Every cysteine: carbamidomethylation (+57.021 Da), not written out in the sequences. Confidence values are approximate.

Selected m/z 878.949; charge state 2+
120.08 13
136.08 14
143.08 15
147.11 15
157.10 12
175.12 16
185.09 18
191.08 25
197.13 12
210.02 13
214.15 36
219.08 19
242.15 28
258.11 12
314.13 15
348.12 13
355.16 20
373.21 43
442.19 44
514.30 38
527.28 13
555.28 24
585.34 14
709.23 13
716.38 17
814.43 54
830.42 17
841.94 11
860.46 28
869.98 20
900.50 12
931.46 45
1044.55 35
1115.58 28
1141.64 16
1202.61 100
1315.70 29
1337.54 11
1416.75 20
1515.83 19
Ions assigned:
y(1)	175.12
y(4)	514.30
y(5)	585.34
y(6)	716.38
y(7)	830.42
y(8)	931.46
y(9)	1044.55
y(10)	1115.58
y(11)	1202.61
y(12)	1315.70
b(2)	185.09
b(3)	314.13
b(4)	442.19
b(5)	555.28
a(2)	157.10
a(5)	527.28
internal QI-CO	214.15
internal QI	242.15
internal EQ	258.11
internal PEQ	355.16
internal SALT	373.21
Match: SPEQISALTNMAPLER
Match confidence: high
Molecular formula: C74H125N21O26S; Calculated mass: 1755.8825 Da; Cleavages seen: 12 of 15; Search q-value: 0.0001; Neutral mass: 1755.883 Da; Order not shown by the fragments: S1-P2, P13-E15

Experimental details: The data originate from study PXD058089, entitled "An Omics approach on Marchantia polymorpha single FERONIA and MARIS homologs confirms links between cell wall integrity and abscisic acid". Sample: Marchantia polymorpha. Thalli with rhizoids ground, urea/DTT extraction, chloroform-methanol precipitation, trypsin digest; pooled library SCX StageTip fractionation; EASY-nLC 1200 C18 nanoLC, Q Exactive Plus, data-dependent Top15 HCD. Sample details: run type: fraction series; material: thallus with rhizoids; pooled conditions: Tak-1, Tak-2, Mpfer-1, Mpmri-1; extract: strong cation exchange fractionation; fraction: SCX fraction 5. enzyme=trypsin. Spectra were acquired by HCD fragmentation; the instrument was Q Exactive Plus.